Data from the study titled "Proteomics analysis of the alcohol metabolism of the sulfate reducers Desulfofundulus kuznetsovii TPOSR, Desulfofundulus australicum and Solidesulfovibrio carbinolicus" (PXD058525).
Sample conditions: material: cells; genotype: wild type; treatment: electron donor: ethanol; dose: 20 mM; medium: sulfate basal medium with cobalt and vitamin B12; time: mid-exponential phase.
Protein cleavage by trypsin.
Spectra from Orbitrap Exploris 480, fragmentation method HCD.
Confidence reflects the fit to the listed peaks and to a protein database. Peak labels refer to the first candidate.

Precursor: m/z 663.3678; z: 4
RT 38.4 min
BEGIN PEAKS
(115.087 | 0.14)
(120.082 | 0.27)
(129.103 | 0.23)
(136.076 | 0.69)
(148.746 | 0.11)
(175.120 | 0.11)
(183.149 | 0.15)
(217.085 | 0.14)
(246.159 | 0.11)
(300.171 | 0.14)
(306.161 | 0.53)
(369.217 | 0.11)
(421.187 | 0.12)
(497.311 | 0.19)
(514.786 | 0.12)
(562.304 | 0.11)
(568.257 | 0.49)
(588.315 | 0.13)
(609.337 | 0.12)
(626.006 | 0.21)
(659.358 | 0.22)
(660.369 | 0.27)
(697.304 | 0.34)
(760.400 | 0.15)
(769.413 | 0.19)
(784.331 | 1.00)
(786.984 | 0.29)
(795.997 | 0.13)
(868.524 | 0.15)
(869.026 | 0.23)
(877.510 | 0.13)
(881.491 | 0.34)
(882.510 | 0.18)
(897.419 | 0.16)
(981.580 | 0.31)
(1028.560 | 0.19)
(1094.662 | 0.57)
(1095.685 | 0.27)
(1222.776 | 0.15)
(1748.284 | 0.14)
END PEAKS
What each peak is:
| m/z | ion |
|---|---|
| 175.120 | y1 |
| 306.161 | y2 |
| 421.187 | y3 |
| 568.257 | y4 |
| 697.304 | y5 |
| 784.331 | y6 |
| 897.419 | y7 |
| 769.413 | b6 |
| 882.510 | b7 |
| 981.580 | b8 |
| 1094.662 | b9 |
| 1222.776 | b10 |
| 497.311 | b13^3+ |
| 795.997 | b14^2+ |
| 877.510 | b15^2+ |
| 786.984 | b14-H2O^2+ |
| 868.524 | b15-H2O^2+ |
| 217.085 | internal-SE |
| 369.217 | internal-PLGT |
| 120.082 | Imm-F |
| 136.076 | Imm-Y |
| 869.026 | b15-H2O^2+ 13C |
What it could be:
1. LLERQEIVIKPLGTYLSEFDMR (prob. 0.99)
Mods: none | Molecular formula: C120H196N30O35S | Monoisotopic mass: 2649.4200 Da | Error: +8.3 ppm | Share of listed intensity explained: 67% | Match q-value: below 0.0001 | Precursor neutral mass: 2649.442 Da